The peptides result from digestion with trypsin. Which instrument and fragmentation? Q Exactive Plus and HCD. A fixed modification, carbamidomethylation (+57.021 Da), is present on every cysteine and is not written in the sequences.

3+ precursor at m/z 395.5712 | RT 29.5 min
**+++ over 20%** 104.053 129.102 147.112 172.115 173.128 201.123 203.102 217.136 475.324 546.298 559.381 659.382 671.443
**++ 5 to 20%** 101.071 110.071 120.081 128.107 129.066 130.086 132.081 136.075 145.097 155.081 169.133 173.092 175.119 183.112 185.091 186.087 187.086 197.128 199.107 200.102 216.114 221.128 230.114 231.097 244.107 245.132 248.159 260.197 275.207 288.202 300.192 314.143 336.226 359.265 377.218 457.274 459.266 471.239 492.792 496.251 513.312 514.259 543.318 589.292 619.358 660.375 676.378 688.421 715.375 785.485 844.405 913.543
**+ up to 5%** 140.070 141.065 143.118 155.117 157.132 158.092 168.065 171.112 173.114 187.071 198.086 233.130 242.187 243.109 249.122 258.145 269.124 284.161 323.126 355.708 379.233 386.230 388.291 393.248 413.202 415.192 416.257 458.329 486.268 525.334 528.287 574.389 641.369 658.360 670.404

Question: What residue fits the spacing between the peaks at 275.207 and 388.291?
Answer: Between the peaks lies a gap of 113.084, matching leucine or isoleucine (L/I), for which the residue mass is 113.084.

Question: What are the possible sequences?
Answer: VTAGANPVSIKK
Estimated probability: 0.99
Not ruled out: none close

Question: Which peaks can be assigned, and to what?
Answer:
mz,ion
147.112,y1
275.207,y2
388.291,y3
475.324,y4
574.389,y5
671.443,y6
336.226,y6++
785.485,y7
393.248,y7++
913.543,y9
457.274,y9++
492.792,y10++
543.318,y11++
201.123,b2
514.259,b6
129.102,y1-H2O
130.086,y1-NH3
183.112,b2-H2O
496.251,b6-H2O
173.128,a2
486.268,a6
200.102,AGA internal
230.114,TAG internal
243.109,GAN internal
284.161,PVS internal
300.192,VSI internal
314.143,AGAN internal
525.334,PVSIK internal